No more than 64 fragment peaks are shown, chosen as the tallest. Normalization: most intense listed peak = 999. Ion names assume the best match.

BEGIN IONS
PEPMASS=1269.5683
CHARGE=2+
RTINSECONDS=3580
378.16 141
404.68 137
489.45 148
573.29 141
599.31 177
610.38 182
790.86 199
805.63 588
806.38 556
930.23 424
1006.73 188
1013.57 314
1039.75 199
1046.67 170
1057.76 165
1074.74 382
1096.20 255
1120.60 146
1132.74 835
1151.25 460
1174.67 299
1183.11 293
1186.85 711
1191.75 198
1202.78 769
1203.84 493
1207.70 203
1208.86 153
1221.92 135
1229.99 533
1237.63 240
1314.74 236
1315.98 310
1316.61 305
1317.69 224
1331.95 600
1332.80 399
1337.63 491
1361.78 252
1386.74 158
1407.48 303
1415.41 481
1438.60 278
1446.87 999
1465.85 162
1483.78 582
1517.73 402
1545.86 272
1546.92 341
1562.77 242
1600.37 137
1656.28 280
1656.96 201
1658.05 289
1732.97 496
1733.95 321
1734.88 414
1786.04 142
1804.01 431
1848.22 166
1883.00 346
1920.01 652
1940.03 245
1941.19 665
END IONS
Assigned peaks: y7+ = 805.63 | y19++ = 1039.75 | y10-NH3+ = 1057.76 | y10+ = 1074.74 | y20-H2O++ = 1096.20 | y12+ = 1202.78 | y12+ 13C = 1203.84 | b10+ = 1207.70 | b10+ 13C = 1208.86 | y13-NH3+ = 1314.74 | y13+ = 1331.95 | y13+ 13C = 1332.80 | y14+ = 1446.87 | y15+ = 1545.86 | y16-H2O+ = 1656.96 | y17-H2O+ = 1786.04 | y17+ = 1804.01 | y18+ = 1941.19
Call: TVEMHHEEVDQ(deam)AGPGDNVGFNVR
Conf.: 0.50
Lower-ranked matches: TVEMHHEEVDQAGPGDNVGFN(deam)VR (prob. 0.20); TVEMHHEEVDQAGPGDN(deam)VGFNVR (prob. 0.15)
The doubt is over which residue is modified.
Observed mass: 2537.122 Da

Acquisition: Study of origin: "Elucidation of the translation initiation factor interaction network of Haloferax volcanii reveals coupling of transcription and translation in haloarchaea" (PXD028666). The sample analysed here came from Haloferax volcanii. The sample: material: cytoplasmic extract, nickel affinity eluate; extract: His6-tag co-affinity isolation, tryptic digest. Peptides were generated by digestion with trypsin. Spectra from LTQ Orbitrap Velos, fragmentation method CID. Fragment m/z values are accurate only to about 0.5.